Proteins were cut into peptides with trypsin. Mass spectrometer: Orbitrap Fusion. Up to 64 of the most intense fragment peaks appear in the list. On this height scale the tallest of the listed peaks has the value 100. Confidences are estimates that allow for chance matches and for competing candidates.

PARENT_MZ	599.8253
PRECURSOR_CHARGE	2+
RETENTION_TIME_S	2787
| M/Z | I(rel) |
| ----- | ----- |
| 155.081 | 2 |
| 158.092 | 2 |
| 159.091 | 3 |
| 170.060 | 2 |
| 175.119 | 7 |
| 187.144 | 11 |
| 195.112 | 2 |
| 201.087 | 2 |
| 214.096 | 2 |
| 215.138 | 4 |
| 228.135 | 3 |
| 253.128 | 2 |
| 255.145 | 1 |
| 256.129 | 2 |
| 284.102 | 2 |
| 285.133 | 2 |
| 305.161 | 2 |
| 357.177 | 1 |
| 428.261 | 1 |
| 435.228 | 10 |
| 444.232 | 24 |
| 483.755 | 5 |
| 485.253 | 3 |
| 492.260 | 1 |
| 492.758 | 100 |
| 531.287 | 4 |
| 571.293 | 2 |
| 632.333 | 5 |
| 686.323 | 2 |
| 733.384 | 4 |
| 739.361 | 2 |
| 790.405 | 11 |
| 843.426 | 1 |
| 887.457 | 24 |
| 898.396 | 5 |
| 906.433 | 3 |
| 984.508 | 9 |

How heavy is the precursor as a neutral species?
By the relation M = (m/z − 1.00728) × 2, M is 1197.636 Da.

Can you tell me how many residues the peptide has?
12 residues in total.

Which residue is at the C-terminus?
Arginine (R)

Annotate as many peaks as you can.
175.119 y1; 531.287 y5; 632.333 y6; 733.384 y7; 790.405 y8; 887.457 y9; 444.232 y9 2+; 984.508 y10; 492.758 y10 2+; 215.138 b2; 158.092 y1-NH3; 435.228 y9-H2O 2+; 483.755 y10-H2O 2+; 187.144 a2; 155.081 PG internal; 195.112 PP internal; 256.129 PGT internal; 357.177 PGTT internal

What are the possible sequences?
TLPPGTTSPTAR (99%)

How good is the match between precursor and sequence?
Calculated m/z 599.8250 implies an error of +0.6 ppm.

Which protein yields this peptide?
Uncharacterized protein (SPO1272, Q5LTY8, Ruegeria pomeroyi), residues 76 to 87.